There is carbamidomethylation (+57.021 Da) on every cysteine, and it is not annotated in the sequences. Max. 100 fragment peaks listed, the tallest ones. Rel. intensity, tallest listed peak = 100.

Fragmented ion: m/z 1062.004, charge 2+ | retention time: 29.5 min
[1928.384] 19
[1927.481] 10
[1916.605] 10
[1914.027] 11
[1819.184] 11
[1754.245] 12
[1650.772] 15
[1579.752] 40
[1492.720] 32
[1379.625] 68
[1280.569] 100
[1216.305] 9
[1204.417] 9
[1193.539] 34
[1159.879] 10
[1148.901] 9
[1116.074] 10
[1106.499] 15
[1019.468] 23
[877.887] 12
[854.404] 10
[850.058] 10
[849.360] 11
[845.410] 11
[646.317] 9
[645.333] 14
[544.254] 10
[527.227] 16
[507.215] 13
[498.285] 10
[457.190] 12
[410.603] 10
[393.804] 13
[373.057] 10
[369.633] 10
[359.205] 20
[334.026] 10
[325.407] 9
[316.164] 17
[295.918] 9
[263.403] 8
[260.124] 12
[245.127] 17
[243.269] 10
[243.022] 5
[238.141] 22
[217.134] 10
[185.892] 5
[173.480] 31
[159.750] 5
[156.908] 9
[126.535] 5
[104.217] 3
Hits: {"GGNPFASLVSSSSSAEGTQPSR": "99%"}
PTMs: none | Monoisotopic mass: 2121.9927 Da | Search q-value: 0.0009 | Protein's organism: Mus musculus | Neutral mass: 2121.993 Da | Stretches of unproven order: G1-F5, A15-E16, G17-Q19, P20-R22
Fragment matches: [(1280.569, "y_13"), (1379.625, "y_14"), (1579.752, "y_16"), (1193.539, "y_12"), (1492.720, "y_15"), (1019.468, "y_10"), (359.205, "y_3"), (245.127, "y_2-NH3"), (316.164, "int. PFA"), (527.227, "b_6-NH3"), (1650.772, "y_17"), (1106.499, "y_11"), (645.333, "y_6"), (845.410, "y_8"), (544.254, "b_6")]

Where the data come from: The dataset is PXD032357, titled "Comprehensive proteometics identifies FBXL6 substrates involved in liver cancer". Organism: Mus musculus. The protein sample was treated with trypsin for digestion. Measured on Orbitrap Fusion (HCD).